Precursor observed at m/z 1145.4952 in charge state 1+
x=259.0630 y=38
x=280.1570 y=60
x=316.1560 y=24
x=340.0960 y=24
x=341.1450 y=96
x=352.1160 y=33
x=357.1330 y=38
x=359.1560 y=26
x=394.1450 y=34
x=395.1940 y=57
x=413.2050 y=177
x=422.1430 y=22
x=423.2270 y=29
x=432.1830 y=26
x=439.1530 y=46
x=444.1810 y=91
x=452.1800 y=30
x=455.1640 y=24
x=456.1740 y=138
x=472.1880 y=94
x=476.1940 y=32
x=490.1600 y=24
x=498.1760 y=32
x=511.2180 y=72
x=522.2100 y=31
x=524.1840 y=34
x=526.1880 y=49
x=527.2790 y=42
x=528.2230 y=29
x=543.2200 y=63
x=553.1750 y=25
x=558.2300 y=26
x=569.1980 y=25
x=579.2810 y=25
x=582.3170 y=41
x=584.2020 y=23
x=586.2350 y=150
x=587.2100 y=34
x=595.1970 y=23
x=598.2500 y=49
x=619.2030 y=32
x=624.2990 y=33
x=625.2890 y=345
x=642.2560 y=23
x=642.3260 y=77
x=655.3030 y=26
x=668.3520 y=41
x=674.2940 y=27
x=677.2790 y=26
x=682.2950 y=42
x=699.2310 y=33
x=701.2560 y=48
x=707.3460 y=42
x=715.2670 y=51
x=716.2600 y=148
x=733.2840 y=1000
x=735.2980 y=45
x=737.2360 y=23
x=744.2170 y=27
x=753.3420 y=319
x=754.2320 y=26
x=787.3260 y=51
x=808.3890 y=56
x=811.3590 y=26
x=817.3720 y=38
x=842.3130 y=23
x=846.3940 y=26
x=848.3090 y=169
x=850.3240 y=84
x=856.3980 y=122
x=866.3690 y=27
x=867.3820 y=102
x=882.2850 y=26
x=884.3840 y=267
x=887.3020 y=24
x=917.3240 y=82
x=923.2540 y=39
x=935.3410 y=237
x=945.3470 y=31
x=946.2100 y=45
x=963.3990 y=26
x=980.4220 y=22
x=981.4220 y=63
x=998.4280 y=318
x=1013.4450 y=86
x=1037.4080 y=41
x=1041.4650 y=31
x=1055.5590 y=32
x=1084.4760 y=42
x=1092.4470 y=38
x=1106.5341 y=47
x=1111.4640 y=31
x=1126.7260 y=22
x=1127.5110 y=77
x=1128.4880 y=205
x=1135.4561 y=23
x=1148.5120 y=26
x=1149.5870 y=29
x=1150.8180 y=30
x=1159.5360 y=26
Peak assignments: 316.1560 int. LSD, 341.1450 int. PDQ, 413.2050 b4, 456.1740 int. DPDQ, 472.1880 int. PDQM, 586.2350 int. PDQMN, 619.2030 y5-NH3, 625.2890 b6, 715.2670 y6-H2O, 716.2600 y6-NH3, 733.2840 y6, 753.3420 b7, 848.3090 y7, 856.3980 a8, 866.3690 b8-H2O, 884.3840 b8, 917.3240 y8-H2O, 935.3410 y8, 980.4220 b9-H2O, 998.4280 b9
Peptide call: PLSDPDQMNE
Chance of being right: 0.99
Modifications: none | Molecular formula: C46H72N12O20S | Backbone bonds with an ion: 7 of 9 | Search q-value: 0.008 | Stretches of unproven order: P1-L2, P5-D6

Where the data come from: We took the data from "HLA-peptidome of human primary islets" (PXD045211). The sample derives from Homo sapiens. The study asks how interferon-alpha changes the HLA class I peptide repertoire presented by pancreatic beta cells, relevant to type 1 diabetes. This dataset holds the validation arm: HLA-I-bound peptides eluted from untreated primary human islet preparations from two non-diabetic donors, each injected twice. Experimental condition: material: pancreatic islets; clinical group: non-diabetic donor; treatment: none (untreated); extract: HLA class I-bound peptides (W6/32 immunoprecipitation). The workflow contained no protease digestion step. The peptides were measured on timsTOF SCP.